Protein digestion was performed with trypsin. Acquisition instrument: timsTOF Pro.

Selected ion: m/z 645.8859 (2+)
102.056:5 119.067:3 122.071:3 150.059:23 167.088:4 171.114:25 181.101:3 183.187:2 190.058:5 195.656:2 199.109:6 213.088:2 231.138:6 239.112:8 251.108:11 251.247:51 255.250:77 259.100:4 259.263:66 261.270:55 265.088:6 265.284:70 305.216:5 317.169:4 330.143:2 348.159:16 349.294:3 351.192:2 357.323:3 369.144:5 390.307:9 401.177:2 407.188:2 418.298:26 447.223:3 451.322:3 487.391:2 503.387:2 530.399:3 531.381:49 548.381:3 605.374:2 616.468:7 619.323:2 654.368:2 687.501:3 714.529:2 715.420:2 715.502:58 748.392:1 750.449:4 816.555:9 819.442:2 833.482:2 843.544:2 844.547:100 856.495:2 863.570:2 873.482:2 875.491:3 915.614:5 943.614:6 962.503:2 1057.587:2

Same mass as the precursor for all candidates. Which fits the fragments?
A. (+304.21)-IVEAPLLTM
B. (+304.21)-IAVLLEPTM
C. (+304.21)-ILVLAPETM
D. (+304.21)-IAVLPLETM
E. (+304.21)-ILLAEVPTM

Result: E, (+304.21)-ILLAEVPTM. How many b and y ions does each candidate match? 4 for A, 6 for B, 5 for C, 4 for D and 10 for E.

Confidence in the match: very high, 99%
Peak identities: [(102.056, "imm E"), (150.059, "y1"), (251.108, "y2"), (305.216, "whole tag"), (330.143, "y3-18"), (348.159, "y3"), (390.307, "a1"), (418.298, "b1"), (447.223, "y4"), (503.387, "a2"), (531.381, "b2"), (616.468, "a3"), (715.502, "b4"), (816.555, "a5"), (844.547, "b5"), (873.482, "y8"), (915.614, "a6"), (943.614, "b6")]